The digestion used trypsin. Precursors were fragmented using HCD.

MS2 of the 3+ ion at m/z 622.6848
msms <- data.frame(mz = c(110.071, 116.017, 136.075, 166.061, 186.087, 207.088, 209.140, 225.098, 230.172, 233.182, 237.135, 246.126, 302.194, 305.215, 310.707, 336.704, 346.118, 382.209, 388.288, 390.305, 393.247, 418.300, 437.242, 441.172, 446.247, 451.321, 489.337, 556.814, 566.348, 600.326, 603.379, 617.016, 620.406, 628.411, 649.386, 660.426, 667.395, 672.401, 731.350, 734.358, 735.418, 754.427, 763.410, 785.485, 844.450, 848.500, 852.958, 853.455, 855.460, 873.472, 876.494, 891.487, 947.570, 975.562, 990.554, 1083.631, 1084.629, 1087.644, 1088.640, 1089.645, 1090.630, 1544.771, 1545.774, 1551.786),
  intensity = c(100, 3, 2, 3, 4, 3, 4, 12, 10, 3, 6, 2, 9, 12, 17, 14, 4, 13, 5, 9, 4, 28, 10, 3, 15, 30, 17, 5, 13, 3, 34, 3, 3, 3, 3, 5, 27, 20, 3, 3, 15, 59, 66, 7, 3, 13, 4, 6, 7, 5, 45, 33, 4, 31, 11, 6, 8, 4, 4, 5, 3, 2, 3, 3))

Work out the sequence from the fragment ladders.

With m/z 622.6848 and charge 3+, the precursor has a neutral mass of 1865.033 Da.

y ladder, read from the C-terminal end, beginning with water plus a proton (19.018):
y1 451.321: +432.303 = K(+304.21)
y2 566.348: +115.027 = D
y3 667.395: +101.047 = T
y4 754.427: +87.032 = S
y5 891.487: +137.060 = H
y6 990.554: +99.067 = V
From the end of the y ladder to the whole peptide (MH+): 875.49 = a gap of unknown composition

We read the b series from the N-terminus, starting from a proton (1.007):
b1 418.300: +417.293 = L/I with the terminal +304.21
b2 489.337: +71.037 = A
b3 603.379: +114.042 = N
b4 763.410: +160.031 = C(+57.02)
b5 876.494: +113.084 = L/I
b6 975.562: +99.068 = V

Spectrum assigned to [+304.2071]-IANC[+57.0215]IVHSTDK[+304.2071] (calc. 1865.033 Da). The steps do not tell L from I, so the letters chosen there are not shown by the ladders.

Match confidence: near certain, 99%
Fragment assignments:
H immonium: 110.07
internal-AN: 186.09
internal-HS-H2O: 207.09
internal-VH-CO: 209.14
internal-HS: 225.10
internal-VH: 237.14
tag ion: 305.22
internal-ANC[+57.0215]: 346.12
a1: 390.31
b1: 418.30
y5-H2O 2+: 437.24
internal-HSTD: 441.17
y5 2+: 446.25
y1: 451.32
b2: 489.34
b7 2+: 556.81
y2: 566.35
b8 2+: 600.33
b3: 603.38
precursor-NH3 3+: 617.02
y3-H2O: 649.39
y3: 667.40
a4: 735.42
y4: 754.43
b4: 763.41
a5: 848.50
y5-H2O: 873.47
b5: 876.49
y5: 891.49
a6: 947.57
b6: 975.56
y6: 990.55